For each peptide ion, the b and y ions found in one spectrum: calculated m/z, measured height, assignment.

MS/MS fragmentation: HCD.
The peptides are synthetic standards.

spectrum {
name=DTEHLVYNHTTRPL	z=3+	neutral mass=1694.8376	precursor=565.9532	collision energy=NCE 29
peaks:
132.102 ... 1999 = y1
217.082 ... 1899 = b2
229.155 ... 1500 = y2
362.709 ... 3899 = y6 2+
385.256 ... 400 = y3
419.730 ... 1300 = y7 2+
483.183 ... 3200 = b4
486.303 ... 4899 = y4
501.262 ... 2700 = y8 2+
550.796 ... 4399 = y9 2+
555.254 ... 2900 = b9 2+
587.351 ... 9999 = y5
596.267 ... 3200 = b5
605.778 ... 1300 = b10 2+
607.338 ... 5800 = y10 2+
675.867 ... 4599 = y11 2+
695.336 ... 2500 = b6
724.410 ... 1899 = y6
734.352 ... 200 = b12 2+
740.389 ... 2099 = y12 2+
782.879 ... 200 = b13 2+
838.453 ... 700 = y7
858.399 ... 1400 = b7
972.442 ... 2199 = b8
1001.516 ... 600 = y8
1100.585 ... 500 = y9
}

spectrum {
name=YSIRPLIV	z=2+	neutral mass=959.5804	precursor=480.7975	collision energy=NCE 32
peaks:
118.086 ... 2600 = y1
231.170 ... 900 = y2
251.103 ... 700 = b2
260.648 ... 300 = b4 2+
309.174 ... 1000 = b5 2+
365.716 ... 500 = b6 2+
441.307 ... 300 = y4
520.288 ... 1400 = b4
597.408 ... 900 = y5
617.341 ... 300 = b5
710.492 ... 2800 = y6
730.425 ... 9999 = b6
797.524 ... 4299 = y7
843.509 ... 3000 = b7
}

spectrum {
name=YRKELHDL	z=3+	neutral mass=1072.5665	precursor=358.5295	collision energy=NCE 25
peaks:
132.102 ... 1700 = y1
224.637 ... 300 = b3 2+
247.129 ... 1300 = y2
289.158 ... 600 = b4 2+
320.172 ... 300 = b2
384.188 ... 800 = y3
414.230 ... 8500 = b6 2+
448.267 ... 900 = b3
455.759 ... 500 = y7 2+
471.743 ... 9999 = b7 2+
497.272 ... 600 = y4
577.309 ... 400 = b4
626.314 ... 300 = y5
690.393 ... 500 = b5
}

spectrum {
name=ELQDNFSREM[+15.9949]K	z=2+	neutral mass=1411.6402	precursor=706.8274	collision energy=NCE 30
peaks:
147.113 ... 2099 = y1
243.134 ... 1800 = b2
294.148 ... 3000 = y2
371.193 ... 600 = b3
464.221 ... 2099 = y7 2+
486.219 ... 300 = b4
521.735 ... 1100 = y8 2+
579.292 ... 1300 = y4
585.764 ... 7597 = y9 2+
642.306 ... 3899 = y10 2+
666.324 ... 9999 = y5
813.392 ... 3999 = y6
927.435 ... 5297 = y7
990.464 ... 1200 = b8
1042.462 ... 8500 = y8
1119.506 ... 2800 = b9
1170.521 ... 4099 = y9
1266.542 ... 1400 = b10
}

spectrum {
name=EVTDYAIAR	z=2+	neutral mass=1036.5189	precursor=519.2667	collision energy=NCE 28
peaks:
175.119 ... 900 = y1
229.118 ... 2300 = b2
246.156 ... 3000 = y2
297.174 ... 300 = y5 2+
330.166 ... 200 = b3
359.240 ... 3501 = y3
405.211 ... 1000 = y7 2+
430.277 ... 7597 = y4
445.193 ... 200 = b4
593.341 ... 6699 = y5
708.367 ... 4499 = y6
809.415 ... 9999 = y7
908.484 ... 200 = y8
}